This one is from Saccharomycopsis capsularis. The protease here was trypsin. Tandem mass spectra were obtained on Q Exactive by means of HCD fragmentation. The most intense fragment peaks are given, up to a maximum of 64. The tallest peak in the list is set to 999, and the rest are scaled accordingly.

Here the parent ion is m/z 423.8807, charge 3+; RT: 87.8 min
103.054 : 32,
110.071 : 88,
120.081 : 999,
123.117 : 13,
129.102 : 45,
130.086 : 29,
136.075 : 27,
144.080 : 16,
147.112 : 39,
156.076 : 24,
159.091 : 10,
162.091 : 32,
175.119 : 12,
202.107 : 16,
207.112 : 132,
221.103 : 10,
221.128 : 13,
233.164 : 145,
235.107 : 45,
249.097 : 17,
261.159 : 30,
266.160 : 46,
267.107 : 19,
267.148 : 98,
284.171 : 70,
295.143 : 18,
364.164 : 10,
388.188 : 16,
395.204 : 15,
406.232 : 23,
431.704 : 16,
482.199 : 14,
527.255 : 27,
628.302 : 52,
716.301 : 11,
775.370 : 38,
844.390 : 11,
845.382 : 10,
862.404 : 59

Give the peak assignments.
[(147.112, "y1 +K"), (284.171, "y2 +H"), (207.112, "y3++ +E"), (527.255, "y4 +N"), (628.302, "y5 +T"), (775.370, "y6 +F"), (388.188, "y6++"), (862.404, "y7 +S"), (431.704, "y7++"), (261.159, "b2 +LF"), (129.102, "y1-H2O"), (130.086, "y1-NH3"), (266.160, "y2-H2O"), (395.204, "y3-H2O"), (844.390, "y7-H2O"), (845.382, "y7-NH3"), (233.164, "a2"), (235.107, "internal FS"), (249.097, "internal EH-H2O"), (267.107, "internal EH"), (267.148, "internal FF-CO"), (295.143, "internal FF"), (482.199, "internal TNEH"), (110.071, "immonium H"), (120.081, "immonium F")]

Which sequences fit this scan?
1. LFFSFTNEHK [secure, 99%]

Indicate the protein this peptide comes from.
HECT-type E3 ubiquitin transferase (DASC09_020090, A0AAV5QJ87, Saccharomycopsis crataegensis), residues 3074 to 3083.

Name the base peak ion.
m/z 120.081: immonium F, the immonium ion of phenylalanine.

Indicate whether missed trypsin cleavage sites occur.
Zero missed sites.